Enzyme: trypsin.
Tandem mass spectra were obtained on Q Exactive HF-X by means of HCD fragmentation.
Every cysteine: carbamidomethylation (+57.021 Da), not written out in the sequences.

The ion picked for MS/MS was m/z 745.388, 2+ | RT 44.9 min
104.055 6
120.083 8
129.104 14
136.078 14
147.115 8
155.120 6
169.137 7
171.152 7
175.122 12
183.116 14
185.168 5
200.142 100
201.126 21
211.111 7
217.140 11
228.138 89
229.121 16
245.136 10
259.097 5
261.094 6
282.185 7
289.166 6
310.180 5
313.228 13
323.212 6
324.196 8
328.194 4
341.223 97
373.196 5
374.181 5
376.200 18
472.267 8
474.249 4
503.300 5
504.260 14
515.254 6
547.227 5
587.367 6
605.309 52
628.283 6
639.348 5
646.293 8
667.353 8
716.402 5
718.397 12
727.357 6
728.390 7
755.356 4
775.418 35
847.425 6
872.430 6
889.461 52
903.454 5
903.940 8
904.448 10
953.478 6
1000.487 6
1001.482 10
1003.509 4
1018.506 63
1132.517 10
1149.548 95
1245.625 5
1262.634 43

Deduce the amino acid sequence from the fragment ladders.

With m/z 745.388 and charge 2+, the precursor has a neutral mass of 1488.761 Da.

y-ion ladder, read starting at the C-terminus, from H2O plus a proton (19.018):
y1 175.122: +156.104 = R
y2 289.166: +114.044 = N
y3 376.200: +87.034 = S
y4 504.260: +128.060 = Q
y5 605.309: +101.049 = T
y6 718.397: +113.088 = L/I
y7 775.418: +57.021 = G
y8 889.461: +114.043 = N
y9 1018.506: +129.045 = E
y10 1149.548: +131.042 = M
y11 1262.634: +113.086 = L/I
Step from the final y ion to the whole peptide (MH+): 227.13 = a gap that could be A + R, or L/I + N, or Q + V

b ladder from the N-terminus, baseline proton = 1.007:
b2 228.138: +227.131 = a gap that could be A + R, or L/I + N, or Q + V
b3 341.223: +113.085 = L/I
b4 472.267: +131.044 = M

So far the sequence reads [227.131]LMENGLTQSNR, with masses in place of the unread parts. Leu and Ile weigh the same, so both are written L.

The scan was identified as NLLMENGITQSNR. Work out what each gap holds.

NL weighs 227.127, for the gap of 227.131.
Whole peptide: calculated 1488.735 Da, measured 1488.761.

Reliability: confident
Matched peaks: y1 (175.122) | y2 (289.166) | y3 (376.200) | y4 (504.260) | y5 (605.309) | y6 (718.397) | y7 (775.418) | y8 (889.461) | y9 (1018.506) | y10 (1149.548) | y11 (1262.634) | b2 (228.138) | b3 (341.223) | b4 (472.267) | y8-NH3 (872.430) | y9-H2O (1000.487) | y9-NH3 (1001.482) | y10-NH3 (1132.517) | b2-NH3 (211.111) | b3-H2O (323.212) | b3-NH3 (324.196) | b7-NH3 (755.356) | a2 (200.142) | a3 (313.228) | internal-LM-CO (217.140) | internal-LM (245.136) | internal-ME (261.094) | internal-LME (374.181) | imm. M (104.055)